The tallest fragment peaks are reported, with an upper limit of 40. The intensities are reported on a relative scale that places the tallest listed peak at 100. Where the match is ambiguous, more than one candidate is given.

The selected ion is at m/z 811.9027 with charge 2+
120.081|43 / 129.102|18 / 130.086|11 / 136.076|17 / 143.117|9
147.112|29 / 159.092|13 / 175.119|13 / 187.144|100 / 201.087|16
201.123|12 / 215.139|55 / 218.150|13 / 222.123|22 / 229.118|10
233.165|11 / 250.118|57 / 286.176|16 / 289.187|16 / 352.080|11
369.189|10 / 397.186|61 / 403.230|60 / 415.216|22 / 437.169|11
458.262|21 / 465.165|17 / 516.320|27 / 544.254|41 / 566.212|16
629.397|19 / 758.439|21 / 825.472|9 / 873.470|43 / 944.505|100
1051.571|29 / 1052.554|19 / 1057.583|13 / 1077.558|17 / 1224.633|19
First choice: unassigned

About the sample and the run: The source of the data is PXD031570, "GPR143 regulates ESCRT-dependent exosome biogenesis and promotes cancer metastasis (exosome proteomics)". Biological source: Homo sapiens. Experimental condition: strain: MCF7; material: exosomes. The instrument was Q Exactive.